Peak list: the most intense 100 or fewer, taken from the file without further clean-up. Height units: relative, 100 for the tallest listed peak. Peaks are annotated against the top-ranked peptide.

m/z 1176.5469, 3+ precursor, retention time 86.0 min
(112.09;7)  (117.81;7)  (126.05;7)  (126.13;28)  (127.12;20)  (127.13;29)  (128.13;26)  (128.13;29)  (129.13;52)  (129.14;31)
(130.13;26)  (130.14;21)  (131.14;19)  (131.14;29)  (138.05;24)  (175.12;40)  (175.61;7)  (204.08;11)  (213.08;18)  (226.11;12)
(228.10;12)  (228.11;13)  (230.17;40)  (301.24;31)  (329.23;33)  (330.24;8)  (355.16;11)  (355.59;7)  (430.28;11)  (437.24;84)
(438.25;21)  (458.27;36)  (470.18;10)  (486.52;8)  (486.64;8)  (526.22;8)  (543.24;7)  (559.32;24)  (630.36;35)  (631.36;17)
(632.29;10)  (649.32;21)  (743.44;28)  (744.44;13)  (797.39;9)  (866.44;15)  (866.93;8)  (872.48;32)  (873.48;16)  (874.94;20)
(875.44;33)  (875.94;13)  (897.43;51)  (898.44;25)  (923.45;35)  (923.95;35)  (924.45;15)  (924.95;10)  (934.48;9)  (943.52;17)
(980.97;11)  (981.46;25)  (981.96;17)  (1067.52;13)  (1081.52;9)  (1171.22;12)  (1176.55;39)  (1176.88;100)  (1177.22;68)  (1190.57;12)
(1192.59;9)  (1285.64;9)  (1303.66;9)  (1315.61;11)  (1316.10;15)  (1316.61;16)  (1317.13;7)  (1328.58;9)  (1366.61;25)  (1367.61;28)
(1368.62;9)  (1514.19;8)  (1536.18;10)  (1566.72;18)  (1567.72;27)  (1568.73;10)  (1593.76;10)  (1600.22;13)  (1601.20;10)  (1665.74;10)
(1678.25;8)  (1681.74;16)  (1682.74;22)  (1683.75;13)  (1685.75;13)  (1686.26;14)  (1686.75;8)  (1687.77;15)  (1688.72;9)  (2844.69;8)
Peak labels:
y3: 437.24
tag reporter: 129.13
y7: 897.43
y1: 175.12
whole tag: 230.17
b2: 458.27
b15²⁺ isotope: 923.95
b4: 630.36
b15²⁺: 923.45
b1: 329.23
b6: 872.48
tag reporter: 129.14
a1: 301.24
tag reporter: 128.13
tag reporter: 131.14
tag reporter: 127.13
b5: 743.44
y11 isotope: 1367.61
tag reporter: 126.13
y13 isotope: 1567.72
tag reporter: 128.13
tag reporter: 130.13
b16²⁺ isotope: 981.46
y11: 1366.61
y7 isotope: 898.44
b3: 559.32
y14 isotope: 1682.74
y3 isotope: 438.25
tag reporter: 130.14
y5: 649.32
tag reporter: 127.12
tag reporter: 131.14
int. PD: 213.08
y13: 1566.72
b16²⁺ 2nd isotope: 981.96
b7: 943.52
b4 isotope: 631.36
y14: 1681.74
b6 isotope: 873.48
b22²⁺ 2nd isotope: 1316.61
b15²⁺ 2nd isotope: 924.45
b22²⁺ isotope: 1316.10
y14 2nd isotope: 1683.75
b5 isotope: 744.44
b9: 1190.57
int. PQ: 226.11
b22²⁺: 1315.61
a2: 430.28
int. PQE: 355.16
b16²⁺: 980.97
b15²⁺ 3rd isotope: 924.95
y5-NH3: 632.29
y13 2nd isotope: 1568.73
int. PQED: 470.18
b10: 1303.66
b10-H2O: 1285.64
y11 2nd isotope: 1368.62
b1 isotope: 330.24
int. PSSRN[Deamidated]: 543.24
R-NH3 immonium: 112.09
Best hit: [TMT6plex]-VETALEAC[Carbamidomethyl]SLPSSRN[Deamidated]DSIPQEDFTPDVYR via the M+1 peak (0.90)
Mods: a TMT 6/10/11-plex tag on the N-terminus, carbamidomethylation on C8 and deamidation on N15
Molecular formula: C148[13C]4H237N38[15N]O55S
Protein match: 1-phosphatidylinositol 4,5-bisphosphate phosphodiesterase beta-1 (Plcb1, Q9Z1B3)
Location: 185-213

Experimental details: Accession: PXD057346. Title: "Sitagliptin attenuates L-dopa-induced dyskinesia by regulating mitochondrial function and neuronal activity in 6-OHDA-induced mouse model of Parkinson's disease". This sample is of Mus musculus origin. Sample conditions: run type: fraction series; material: striatum; mixed conditions: vehicle + L-dopa and sitagliptin + L-dopa; fraction: fraction 05. The peptides result from digestion with trypsin. Instrument = Orbitrap Exploris 240; fragmentation = HCD.